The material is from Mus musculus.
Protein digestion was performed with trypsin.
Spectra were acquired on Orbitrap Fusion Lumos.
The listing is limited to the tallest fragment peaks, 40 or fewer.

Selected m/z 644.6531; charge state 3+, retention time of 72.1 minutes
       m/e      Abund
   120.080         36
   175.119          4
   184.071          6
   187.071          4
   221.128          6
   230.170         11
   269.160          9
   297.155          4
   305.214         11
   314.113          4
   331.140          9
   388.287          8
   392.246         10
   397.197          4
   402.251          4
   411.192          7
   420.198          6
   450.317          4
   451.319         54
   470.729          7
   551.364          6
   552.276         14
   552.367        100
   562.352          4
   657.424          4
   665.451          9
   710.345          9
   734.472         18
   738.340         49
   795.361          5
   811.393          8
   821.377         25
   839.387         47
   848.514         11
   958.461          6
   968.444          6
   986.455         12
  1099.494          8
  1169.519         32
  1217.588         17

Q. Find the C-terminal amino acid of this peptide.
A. K (lysine).

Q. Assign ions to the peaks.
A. 451.32 [y(1) +K[+304.2071]] | 552.37 [y(2) +T] | 665.45 [y(3) +I] | 392.25 [b(1) +[+304.2071]-S] | 552.28 [b(2) +C[+57.0215]] | 738.34 [b(4) +GE] | 839.39 [b(5) +T] | 986.46 [b(6) +F] | 734.47 [y(4)-H3PO4] | 848.51 [y(5)-H3PO4] | 821.38 [b(5)-H2O] | 968.44 [b(6)-H2O] | 1169.52 [b(8)-H3PO4] | 710.35 [a(4)] | 811.39 [a(5)] | 958.46 [a(6)] | 187.07 [internal GE] | 120.08 [imm(F)] | 305.21 [whole tag]

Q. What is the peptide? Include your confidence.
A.
  [+304.2071]-SC[+57.0215]GETFNS[+79.9663]ITK[+304.2071]: high, 99%

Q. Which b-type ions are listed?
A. b1, b2, b4, b5 and b6.

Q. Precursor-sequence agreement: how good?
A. The expected m/z is 644.6525, making the error +0.9 ppm.

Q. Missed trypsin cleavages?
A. Count: 0.